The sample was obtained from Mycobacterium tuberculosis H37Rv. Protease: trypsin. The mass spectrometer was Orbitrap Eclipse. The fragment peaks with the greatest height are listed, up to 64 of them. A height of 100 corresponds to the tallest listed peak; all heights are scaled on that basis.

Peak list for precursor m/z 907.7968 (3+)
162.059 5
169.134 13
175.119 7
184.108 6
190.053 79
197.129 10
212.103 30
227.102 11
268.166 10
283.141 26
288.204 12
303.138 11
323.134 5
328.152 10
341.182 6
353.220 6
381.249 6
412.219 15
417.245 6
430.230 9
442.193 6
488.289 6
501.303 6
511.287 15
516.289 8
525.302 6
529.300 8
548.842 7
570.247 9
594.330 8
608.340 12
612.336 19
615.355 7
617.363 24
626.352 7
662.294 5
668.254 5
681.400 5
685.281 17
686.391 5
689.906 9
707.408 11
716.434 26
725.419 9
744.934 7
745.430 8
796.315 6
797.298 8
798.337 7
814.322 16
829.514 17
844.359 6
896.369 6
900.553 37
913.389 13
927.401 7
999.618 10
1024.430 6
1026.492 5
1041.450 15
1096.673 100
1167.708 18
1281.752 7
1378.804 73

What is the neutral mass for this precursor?
2720.369 Da. Working: subtract the proton mass 1.00728 from the m/z, then multiply by 3.

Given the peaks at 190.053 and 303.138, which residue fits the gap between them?
Subtraction gives 113.085, which matches the residue mass of leucine or isoleucine (L/I) (113.084).

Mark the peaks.
- 175.119: y1+
- 288.204: y2+
- 417.245: y3+
- 617.363: y5+
- 716.434: y6+
- 829.514: y7+
- 900.553: y8+
- 999.618: y9+
- 1096.673: y10+
- 548.842: y10++
- 1167.708: y11+
- 1281.752: y12+
- 1378.804: y13+
- 689.906: y13++
- 190.053: b1+
- 303.138: b2+
- 681.400: y13-NH3++
- 744.934: y14-H2O++
- 162.059: a1+
- 169.134: internal PV-CO
- 184.108: internal PN-CO
- 197.129: internal PV
- 212.103: internal PN
- 227.102: internal PE
- 268.166: internal APV
- 283.141: internal PNA
- 328.152: internal PET
- 381.249: internal PVAL
- 442.193: internal PETN
- 685.281: internal PETNQD
- 745.430: y14-H2O++ isotope

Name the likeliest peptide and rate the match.
[Acetyl]-M[Oxidation]LPETNQDEVQPNAPVALVTVEIR, firm

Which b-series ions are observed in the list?
b1 and b2.

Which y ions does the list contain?
y1, y2, y3, y5, y6, y7, y8, y9, y10, y11, y12 and y13.

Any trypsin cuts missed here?
No, none.